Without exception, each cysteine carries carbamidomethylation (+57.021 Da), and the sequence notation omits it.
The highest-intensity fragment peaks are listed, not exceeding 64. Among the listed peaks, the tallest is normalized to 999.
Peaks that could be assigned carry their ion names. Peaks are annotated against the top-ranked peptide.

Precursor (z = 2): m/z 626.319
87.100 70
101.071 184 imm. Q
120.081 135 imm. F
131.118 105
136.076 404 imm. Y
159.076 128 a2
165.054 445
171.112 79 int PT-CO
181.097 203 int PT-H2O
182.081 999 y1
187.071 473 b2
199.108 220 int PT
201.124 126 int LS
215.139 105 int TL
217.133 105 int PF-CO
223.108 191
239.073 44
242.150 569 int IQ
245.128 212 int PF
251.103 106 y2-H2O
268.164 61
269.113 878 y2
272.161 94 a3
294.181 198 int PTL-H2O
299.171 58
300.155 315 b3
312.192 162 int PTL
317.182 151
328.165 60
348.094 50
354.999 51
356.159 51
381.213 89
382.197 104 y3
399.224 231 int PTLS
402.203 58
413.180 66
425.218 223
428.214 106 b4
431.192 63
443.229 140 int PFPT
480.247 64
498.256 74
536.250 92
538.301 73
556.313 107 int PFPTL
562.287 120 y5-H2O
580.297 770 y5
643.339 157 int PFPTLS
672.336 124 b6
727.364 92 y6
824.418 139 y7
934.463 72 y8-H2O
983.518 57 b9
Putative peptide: GEIQPFPTLSY, confident, 99%
Mods: none
Calculated mass: 1250.6183 Da
Explained intensity: 79%
Backbone bonds with an ion: 8 of 10
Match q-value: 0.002
From protein: Putative Surface associated S-layer protein (NCAV_0187, A0A2K5AP30)
Residues: 323-333
Organism: Candidatus Nitrosocaldus
Measured neutral mass: 1250.623 Da
Termini: one end was not made by the enzyme

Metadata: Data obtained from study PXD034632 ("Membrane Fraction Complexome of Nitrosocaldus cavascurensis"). Taxonomy: Candidatus Nitrosocaldus cavascurensis. Conditions of this sample: material: cell membrane fraction; medium: freshwater medium with 1 mM ammonium chloride and 1 mM pyruvate; setting: bioreactor batch culture at 68 °C, pH 7.0; extract: n-dodecyl-beta-D-maltoside solubilized membrane proteins, blue-native PAGE gel bands. The proteins had been digested by trypsin. Instrument | Q Exactive HF. Processing: isotope clusters collapsed and converted to charge 1; other peaks left as measured.